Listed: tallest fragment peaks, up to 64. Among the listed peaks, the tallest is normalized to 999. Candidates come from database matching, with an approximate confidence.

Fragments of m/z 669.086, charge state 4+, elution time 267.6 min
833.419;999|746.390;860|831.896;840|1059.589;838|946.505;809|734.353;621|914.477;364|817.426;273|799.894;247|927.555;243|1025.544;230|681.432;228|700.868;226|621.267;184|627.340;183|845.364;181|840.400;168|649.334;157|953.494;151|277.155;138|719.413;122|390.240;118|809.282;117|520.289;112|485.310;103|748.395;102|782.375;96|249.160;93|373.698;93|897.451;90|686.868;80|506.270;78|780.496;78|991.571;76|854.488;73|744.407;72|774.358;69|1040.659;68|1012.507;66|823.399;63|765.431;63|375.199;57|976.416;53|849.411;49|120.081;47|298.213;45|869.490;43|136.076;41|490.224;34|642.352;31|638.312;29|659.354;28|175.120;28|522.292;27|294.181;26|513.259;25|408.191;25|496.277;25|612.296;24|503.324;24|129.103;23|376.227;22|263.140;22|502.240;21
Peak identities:
- y6, 746.39
- b14 2+, 831.90
- y8, 914.48
- y7, 817.43
- b12 2+, 700.87
- b11 2+, 627.34
- y5, 649.33
- y4, 520.29
- y6 2+, 373.70
- y8-NH3, 897.45
- y9 2+, 506.27
- b9, 991.57
- b8, 854.49
- imm F, 120.08
- b6, 642.35
- y1, 175.12
- b9 2+, 496.28
Plausible peptides:
1. KLGIDDLVHFDFM(ox)DPPAPETLMR: 99%
PTMs: oxidation on M13
Intensity explained: 34%
Cleavages seen: 12 of 22
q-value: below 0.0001
Residues whose order the peaks leave open: K1-D6, L7-V8, F10-D11, M13-D14, T20-M22

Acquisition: Species listed for the study: Homo sapiens and Toxoplasma gondii RH. Recorded for this sample: strain: RH AP2XII-1 mAID / AP2XI-2 mAID; material: infected human foreskin fibroblast cells; genotype: AP2XII-1 and AP2XI-2 conditional double knockdown (auxin-inducible degron); treatment: indole-3-acetic acid (AP2 depletion); time: 48 h; medium: DMEM with 10% fetal bovine serum. The peptides come from proteins digested with trypsin. Tandem mass spectra were obtained on Q Exactive HF.